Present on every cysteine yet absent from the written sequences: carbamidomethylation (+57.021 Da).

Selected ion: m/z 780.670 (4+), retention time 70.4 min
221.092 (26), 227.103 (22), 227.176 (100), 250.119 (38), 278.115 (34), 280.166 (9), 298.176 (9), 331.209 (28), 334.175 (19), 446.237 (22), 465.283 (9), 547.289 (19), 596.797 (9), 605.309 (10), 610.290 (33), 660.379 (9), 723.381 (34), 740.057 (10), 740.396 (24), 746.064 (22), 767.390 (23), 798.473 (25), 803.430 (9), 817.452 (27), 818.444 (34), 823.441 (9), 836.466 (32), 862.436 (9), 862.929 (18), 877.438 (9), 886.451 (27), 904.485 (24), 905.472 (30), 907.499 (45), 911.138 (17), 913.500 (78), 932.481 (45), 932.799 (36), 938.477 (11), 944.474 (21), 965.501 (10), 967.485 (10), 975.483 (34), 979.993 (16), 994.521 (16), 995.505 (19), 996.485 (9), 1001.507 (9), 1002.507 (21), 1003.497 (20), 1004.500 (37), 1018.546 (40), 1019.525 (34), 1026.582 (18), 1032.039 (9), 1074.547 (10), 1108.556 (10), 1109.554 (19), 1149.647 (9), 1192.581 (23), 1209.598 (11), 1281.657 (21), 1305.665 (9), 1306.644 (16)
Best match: LLVPAAEGEDSLKKMQLM[Oxidation]ELAILNGTYR (moderate, 65%); LLVPAAEGEDSLKKM[Oxidation]QLMELAILNGTYR (very low, 25%)
The site of the modification is ambiguous.
What each peak is, taking the likeliest candidate: 227.176 b2, 610.290 y5, 723.381 y6, 818.444 y7-H2O, 836.466 y7, 907.499 y8, 995.505 b10

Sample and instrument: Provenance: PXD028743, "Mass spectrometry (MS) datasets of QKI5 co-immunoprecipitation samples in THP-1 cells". Sample from Homo sapiens. Experimental condition: strain: THP-1; material: nuclear lysate; treatment: anti-QKI5 immunoprecipitation. enzyme=trypsin. Acquisition details: instrument Q Exactive, fragmentation HCD.